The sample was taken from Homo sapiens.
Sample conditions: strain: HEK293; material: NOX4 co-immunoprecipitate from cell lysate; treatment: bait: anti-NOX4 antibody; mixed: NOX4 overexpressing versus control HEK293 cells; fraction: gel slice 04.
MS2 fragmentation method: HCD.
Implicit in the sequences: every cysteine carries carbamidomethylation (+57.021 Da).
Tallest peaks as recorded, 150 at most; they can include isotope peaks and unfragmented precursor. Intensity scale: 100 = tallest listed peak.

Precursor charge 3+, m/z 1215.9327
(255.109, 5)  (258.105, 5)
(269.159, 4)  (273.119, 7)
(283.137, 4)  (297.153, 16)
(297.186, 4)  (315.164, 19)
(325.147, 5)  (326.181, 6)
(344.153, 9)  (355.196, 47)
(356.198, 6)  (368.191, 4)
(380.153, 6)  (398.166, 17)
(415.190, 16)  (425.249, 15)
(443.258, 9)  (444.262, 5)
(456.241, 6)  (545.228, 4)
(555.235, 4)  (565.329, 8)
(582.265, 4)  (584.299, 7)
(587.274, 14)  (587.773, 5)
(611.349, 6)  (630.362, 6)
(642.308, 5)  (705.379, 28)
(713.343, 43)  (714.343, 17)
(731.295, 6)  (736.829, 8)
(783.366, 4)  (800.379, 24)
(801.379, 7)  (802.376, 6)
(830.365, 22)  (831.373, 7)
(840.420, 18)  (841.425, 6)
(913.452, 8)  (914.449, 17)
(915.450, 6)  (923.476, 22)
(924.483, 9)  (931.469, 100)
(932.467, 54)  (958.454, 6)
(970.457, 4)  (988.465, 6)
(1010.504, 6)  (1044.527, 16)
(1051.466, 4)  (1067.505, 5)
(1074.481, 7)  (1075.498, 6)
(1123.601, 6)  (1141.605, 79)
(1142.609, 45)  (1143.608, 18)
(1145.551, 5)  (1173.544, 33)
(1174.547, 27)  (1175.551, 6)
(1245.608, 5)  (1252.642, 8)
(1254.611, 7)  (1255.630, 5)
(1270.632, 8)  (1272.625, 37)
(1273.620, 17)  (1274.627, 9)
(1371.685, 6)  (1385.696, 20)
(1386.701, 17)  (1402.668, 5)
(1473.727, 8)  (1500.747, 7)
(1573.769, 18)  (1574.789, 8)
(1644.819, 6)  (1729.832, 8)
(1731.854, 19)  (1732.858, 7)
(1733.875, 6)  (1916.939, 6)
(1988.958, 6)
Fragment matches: y6 (705.379) | y8 (931.469) | y10 (1141.605) | y11 (1270.632) | y12 (1371.685) | y14 (1573.769) | y15 (1644.819) | y16 (1731.854) | y18 (1916.939) | b4 (315.164) | b5 (443.258) | b7 (611.349) | b10 (840.420) | b13 (1173.544) | b13++ (587.274) | b14 (1272.625) | b15 (1385.696) | y8-H2O (913.452) | y8-NH3 (914.449) | y10-H2O (1123.601) | y11-H2O (1252.642) | b4-H2O (297.153) | b5-H2O (425.249) | b8-NH3++ (326.181) | b11-NH3 (970.457) | b14-H2O (1254.611) | a13 (1145.551) | internal NSA-H2O (255.109) | internal QE (258.105) | internal NSA (273.119) | internal PAGG (283.137) | internal NSAA (344.153) | internal PEK (355.196) | internal PAGGD (398.166) | internal EVLN (456.241) | internal PAGGDF (545.228) | internal PLPEK (565.329) | internal PEKTQ (584.299) | internal PEKTQE (713.343) | internal PEK iso1 (356.198) | b5 iso1 (444.262) | b13++ iso1 (587.773) | internal PEKTQE iso1 (714.343) | b10 iso1 (841.425) | y8-NH3 iso1 (915.450) | y8 iso1 (932.467) | y10 iso1 (1142.609) | y10 iso2 (1143.608) | b13 iso1 (1174.547) | b13 iso2 (1175.551) | b14 iso1 (1273.620) | b14 iso2 (1274.627) | b15 iso1 (1386.701) | y16 iso1 (1732.858) | y16 iso2 (1733.875)
Top candidate: VGGTKPAGGDFGEVLNSAANASATTTEPLPEKTQESL via the M+1 peak, probable, 85%
Mods: none
Chemical formula: C155H250N42O59
Protein match: Tumor protein D52 (TPD52, P55327)
Order taken from the database: V1-T4, P6-A7, G8-D10, F11-E13, N16-A19, N20-A21, P28-L29, P30-E31, K32-L37